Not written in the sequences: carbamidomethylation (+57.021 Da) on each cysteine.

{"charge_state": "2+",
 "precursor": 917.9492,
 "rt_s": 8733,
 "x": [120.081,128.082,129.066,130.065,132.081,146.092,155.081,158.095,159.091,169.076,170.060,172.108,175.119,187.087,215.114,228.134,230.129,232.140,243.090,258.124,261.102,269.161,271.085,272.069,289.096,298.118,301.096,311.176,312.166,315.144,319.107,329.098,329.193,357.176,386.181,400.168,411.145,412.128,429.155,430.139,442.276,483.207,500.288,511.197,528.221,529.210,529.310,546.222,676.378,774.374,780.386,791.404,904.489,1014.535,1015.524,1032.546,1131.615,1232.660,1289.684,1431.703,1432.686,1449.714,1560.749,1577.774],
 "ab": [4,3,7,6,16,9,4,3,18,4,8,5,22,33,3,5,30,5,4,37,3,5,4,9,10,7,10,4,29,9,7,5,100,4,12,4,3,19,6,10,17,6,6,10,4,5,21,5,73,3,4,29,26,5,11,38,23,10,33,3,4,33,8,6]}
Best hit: AWQCGTVQLDFSLPGR, 99%
Modifications: only the fixed ones
Calculated monoisotopic mass: 1833.8832 Da
Share of listed intensity explained: 76%
Protein: Threonine--tRNA ligase (thrS, B4ETK6)
Species: Proteus mirabilis
Order taken from the database: A1-W2
Fragment matches:
y(3): 329.19
y(6): 676.38
y(9): 1032.55
b(2): 258.12
y(12): 1289.68
y(13): 1449.71
a(2): 230.13
y(3)-NH3: 312.17
y(7): 791.40
y(8): 904.49
y(10): 1131.62
y(1): 175.12
y(5): 529.31
imm. W: 159.09
y(4): 442.28
b(3): 386.18
y(9)-NH3: 1015.52
int. QC: 289.10
int. CGT-H2O: 301.10
y(11): 1232.66
int. WQ: 315.14
y(14)-NH3: 1560.75
int. CGT: 319.11
y(14): 1577.77
y(2): 232.14
y(9)-H2O: 1014.54
int. VQ: 228.13
y(14)-H2O²⁺: 780.39
y(13)-NH3: 1432.69
int. QLD: 357.18
imm. F: 120.08
int. PG: 155.08
y(1)-NH3: 158.10
y(13)-H2O: 1431.70
y(2)-NH3: 215.11
int. QC-CO: 261.10
y(7)-NH3: 774.37

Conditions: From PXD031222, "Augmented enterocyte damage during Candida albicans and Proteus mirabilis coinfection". Species listed for the study: Candida albicans and Proteus mirabilis HI4320. Sample details: strain: HI4320; medium: KBM cell culture medium; treatment: none (unconditioned medium); time: 5 h. The sample was digested using trypsin. The spectra were recorded on Q Exactive HF.